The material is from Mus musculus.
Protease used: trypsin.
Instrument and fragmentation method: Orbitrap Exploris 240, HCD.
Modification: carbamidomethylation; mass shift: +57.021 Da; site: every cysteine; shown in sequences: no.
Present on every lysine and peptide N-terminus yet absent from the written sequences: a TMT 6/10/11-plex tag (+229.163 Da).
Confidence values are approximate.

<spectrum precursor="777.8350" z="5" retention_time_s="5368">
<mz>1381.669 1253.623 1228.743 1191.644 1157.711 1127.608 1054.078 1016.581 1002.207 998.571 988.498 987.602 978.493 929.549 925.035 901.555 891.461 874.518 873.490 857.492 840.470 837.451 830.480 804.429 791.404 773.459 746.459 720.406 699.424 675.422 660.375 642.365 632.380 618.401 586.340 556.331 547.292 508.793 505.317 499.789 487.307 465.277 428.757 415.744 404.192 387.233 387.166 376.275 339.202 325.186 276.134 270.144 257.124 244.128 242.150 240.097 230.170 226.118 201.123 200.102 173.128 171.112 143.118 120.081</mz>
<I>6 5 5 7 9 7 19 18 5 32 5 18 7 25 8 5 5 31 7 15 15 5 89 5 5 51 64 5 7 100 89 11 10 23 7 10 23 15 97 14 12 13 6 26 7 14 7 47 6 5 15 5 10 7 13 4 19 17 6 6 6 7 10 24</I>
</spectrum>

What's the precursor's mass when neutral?
A neutral mass of 3884.139 Da follows from (m/z − 1.00728) × 5.

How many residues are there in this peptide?
It contains 30 residues.

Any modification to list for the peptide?
No modification to report.

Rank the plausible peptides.
ETSIIGVSLSSSTKEEFQQFAGLLQAGIEK, probability 99%

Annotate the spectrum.
120.081 (Imm-F); 143.118 (internal IG-CO); 171.112 (internal IG); 173.128 (internal SI-CO); 200.102 (internal QA); 201.123 (internal SI); 226.118 (internal GVS-H2O); 230.170 (cleaved tag); 242.150 (internal LQ); 244.128 (internal GVS); 257.124 (internal QQ); 276.134 (internal FQ); 376.275 (y1); 404.192 (internal FQQ); 428.757 (y6-H2O²⁺); 487.307 (y2-H2O); 505.317 (y2); 547.292 (b3); 618.401 (y3); 632.380 (a4); 642.365 (b4-H2O); 660.375 (b4); 675.422 (y4); 746.459 (y5); 773.459 (b5); 830.480 (b6); 857.492 (y6-NH3); 874.518 (y6); 901.555 (a7); 925.035 (b14²⁺); 929.549 (b7); 987.602 (y7); 998.571 (b8-H2O); 1016.581 (b8); 1054.078 (b16²⁺); 1127.608 (b17²⁺); 1157.711 (y9); 1191.644 (b18²⁺); 1228.743 (y10)

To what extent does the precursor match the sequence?
With a calculated m/z of 777.8351, the error comes to -0.1 ppm.

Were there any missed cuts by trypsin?
Missed sites: 1, after K14.

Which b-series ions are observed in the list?
b3, b4, b5, b6, b7, b8, b14, b16, b17 and b18.